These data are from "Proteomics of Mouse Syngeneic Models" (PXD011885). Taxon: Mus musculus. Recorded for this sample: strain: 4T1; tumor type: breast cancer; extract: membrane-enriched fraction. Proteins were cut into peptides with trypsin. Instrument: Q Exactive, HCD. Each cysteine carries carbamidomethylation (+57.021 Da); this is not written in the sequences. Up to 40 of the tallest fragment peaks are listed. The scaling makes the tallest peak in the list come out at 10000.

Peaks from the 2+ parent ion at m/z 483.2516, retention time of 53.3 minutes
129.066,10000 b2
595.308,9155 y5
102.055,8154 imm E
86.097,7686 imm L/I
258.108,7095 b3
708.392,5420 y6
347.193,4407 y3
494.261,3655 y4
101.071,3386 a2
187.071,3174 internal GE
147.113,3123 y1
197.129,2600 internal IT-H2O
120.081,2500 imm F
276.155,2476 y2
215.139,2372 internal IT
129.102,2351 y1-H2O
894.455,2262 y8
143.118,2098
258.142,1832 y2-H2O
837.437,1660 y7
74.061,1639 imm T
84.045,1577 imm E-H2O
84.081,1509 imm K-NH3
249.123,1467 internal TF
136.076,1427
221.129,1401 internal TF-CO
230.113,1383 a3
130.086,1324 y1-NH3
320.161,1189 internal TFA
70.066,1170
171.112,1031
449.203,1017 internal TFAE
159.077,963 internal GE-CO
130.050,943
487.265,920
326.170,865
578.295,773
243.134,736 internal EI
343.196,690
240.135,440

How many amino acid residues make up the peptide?
Its length is 9 residues.

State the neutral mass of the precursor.
Neutral mass: 964.489 Da; formula: (m/z − 1.00728) × 2.

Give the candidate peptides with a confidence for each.
AGEITFAEK
Certainty: 0.99

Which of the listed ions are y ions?
y1, y2, y3, y4, y5, y6, y7 and y8.